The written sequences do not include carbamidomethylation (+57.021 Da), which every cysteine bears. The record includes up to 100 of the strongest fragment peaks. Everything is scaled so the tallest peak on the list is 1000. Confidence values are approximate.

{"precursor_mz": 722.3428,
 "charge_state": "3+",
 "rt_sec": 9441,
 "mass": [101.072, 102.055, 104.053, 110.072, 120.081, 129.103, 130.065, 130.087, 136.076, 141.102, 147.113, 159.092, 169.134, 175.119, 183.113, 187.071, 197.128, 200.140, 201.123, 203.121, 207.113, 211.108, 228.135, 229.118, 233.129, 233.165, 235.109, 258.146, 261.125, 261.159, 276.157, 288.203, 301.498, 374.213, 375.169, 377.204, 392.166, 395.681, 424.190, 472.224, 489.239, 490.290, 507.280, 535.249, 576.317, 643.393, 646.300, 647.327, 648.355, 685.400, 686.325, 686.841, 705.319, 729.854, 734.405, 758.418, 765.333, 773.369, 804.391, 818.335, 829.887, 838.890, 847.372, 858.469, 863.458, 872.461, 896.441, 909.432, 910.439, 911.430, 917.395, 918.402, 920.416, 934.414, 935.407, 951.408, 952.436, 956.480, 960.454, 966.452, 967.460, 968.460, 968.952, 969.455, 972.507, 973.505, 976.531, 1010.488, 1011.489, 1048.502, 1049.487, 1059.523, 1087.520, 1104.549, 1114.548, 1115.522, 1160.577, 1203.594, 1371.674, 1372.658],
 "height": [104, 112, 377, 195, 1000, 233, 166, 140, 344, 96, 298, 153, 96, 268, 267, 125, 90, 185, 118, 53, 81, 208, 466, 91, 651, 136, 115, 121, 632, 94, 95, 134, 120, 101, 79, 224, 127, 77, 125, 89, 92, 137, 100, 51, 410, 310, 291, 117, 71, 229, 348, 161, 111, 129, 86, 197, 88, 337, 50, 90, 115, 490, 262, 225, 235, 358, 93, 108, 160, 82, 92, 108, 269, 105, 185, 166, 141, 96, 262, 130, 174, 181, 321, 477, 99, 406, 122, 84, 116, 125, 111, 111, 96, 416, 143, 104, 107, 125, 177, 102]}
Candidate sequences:
1. M[+15.9949]LMDPMGGIVMTNDGNAILR [likely, 80%]
2. MLM[+15.9949]DPMGGIVMTNDGNAILR [unlikely, 15%]
Matched peaks, assuming the first: 233.13 = a2, 261.13 = b2, 228.14 = int. GGI, 1104.55 = y10, 973.51 = y9, 104.05 = imm M, 872.46 = y8, 643.39 = y6, 175.12 = y1, 758.42 = y7, 288.20 = y2, 392.17 = b3, 956.48 = y9-17, 1087.52 = y10-17, 197.13 = b2-64

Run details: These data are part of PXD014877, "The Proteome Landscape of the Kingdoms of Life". Sample details: organism: Gallus gallus; fraction: high-pH fraction 7. Proteolysis: trypsin. Acquisition details: instrument Q Exactive, fragmentation HCD.